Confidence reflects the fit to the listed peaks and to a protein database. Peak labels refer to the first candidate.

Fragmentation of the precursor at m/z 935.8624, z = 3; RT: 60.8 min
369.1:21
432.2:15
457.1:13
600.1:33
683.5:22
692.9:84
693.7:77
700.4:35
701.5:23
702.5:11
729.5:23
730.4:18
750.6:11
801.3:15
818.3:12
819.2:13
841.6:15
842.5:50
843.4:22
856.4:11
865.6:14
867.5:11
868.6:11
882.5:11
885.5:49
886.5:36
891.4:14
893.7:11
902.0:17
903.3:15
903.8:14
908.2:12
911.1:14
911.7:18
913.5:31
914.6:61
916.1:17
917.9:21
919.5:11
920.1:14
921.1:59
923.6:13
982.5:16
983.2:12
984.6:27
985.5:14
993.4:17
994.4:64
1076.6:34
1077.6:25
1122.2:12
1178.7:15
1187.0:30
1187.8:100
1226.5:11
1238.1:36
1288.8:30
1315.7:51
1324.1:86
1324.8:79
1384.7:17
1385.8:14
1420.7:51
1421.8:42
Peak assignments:
mz,ion
692.9,y11++
1315.7,b21++
1420.7,b11
842.5,b6
885.5,y6
1421.8,b11 M+1
1238.1,y21++
700.4,y4
1076.6,b8
600.1,y9++
913.5,b7
984.6,y7
1077.6,b8 M+1
729.5,b5
843.4,b6 M+1
683.5,y4-NH3
902.0,b15-H2O++
1384.7,y11
982.5,y16++
432.2,b2
911.1,b15++
1385.8,y11 M+1
985.5,y7 M+1
868.6,y6-NH3
750.6,y12++
867.5,y6-H2O
Candidates, best first:
#1 (+229.16)-TTPSIIAYTQDGETLVGQPAK(+229.16)R selected as M+1	fair, 80%
#2 (+229.16)-TTPSIIAYTQ(+0.98)DGETLVGQPAK(+229.16)R	speculative, 10%
Protein match: Chaperone protein DnaK (dnaK, P0A6Z0); Residues: 35-56; Organism: Escherichia coli

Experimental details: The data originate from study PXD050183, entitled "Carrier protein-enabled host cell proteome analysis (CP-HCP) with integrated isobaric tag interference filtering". The sample under study is from Escherichia coli. The sample: strain: DH5-alpha; material: cell lysate digest; medium: LB broth. Enzyme used for proteolysis: trypsin. Instrument = Orbitrap Fusion; fragmentation = CID. Low-resolution MS/MS; allow 0.5 m/z on fragment masses.